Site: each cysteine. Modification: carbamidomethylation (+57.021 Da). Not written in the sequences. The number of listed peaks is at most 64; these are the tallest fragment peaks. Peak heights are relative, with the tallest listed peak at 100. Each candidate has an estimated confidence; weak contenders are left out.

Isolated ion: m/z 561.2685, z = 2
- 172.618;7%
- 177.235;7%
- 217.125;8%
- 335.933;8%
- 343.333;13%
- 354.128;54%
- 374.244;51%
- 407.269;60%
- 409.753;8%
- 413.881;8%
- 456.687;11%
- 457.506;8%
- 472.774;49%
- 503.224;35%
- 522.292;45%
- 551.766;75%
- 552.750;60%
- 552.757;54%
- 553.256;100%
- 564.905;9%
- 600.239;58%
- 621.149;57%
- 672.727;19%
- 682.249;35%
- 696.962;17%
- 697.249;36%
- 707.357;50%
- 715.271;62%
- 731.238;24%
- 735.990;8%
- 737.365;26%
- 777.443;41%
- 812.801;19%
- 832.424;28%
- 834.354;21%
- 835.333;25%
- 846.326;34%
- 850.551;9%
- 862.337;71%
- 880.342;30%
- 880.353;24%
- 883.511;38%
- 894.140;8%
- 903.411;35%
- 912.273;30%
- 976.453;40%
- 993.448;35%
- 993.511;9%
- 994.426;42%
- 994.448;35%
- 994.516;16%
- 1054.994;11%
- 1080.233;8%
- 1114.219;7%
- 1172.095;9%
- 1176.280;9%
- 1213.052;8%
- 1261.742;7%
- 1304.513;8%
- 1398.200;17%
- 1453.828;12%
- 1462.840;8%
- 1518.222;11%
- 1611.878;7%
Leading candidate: KIY(+79.97)DDFLK
Confidence: near certain
Other contenders: nothing close
Mods: phosphorylation on Y3
Calculated monoisotopic mass: 1120.5206 Da
Precursor error: +1.7 ppm
Share of listed intensity explained: 27%
Backbone bonds with an ion: 5 of 7
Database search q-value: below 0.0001
Protein's organism: Homo sapiens
Precursor neutral mass: 1120.522 Da
Stretches of unproven order: Y3-D4, L7-K8
Fragment ions: 407.269 [y3], 522.292 [y4], 552.757 [precursor-NH3²⁺], 600.239 [b4], 697.249 [b5-H2O], 715.271 [b5], 862.337 [b6], 880.353 [y6], 993.448 [y7], 994.448 [y7+i]

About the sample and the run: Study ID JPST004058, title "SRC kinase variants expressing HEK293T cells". organism=Homo sapiens. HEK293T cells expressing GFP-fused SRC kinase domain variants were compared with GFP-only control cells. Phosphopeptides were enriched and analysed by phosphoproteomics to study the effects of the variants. The proteins had been digested by trypsin.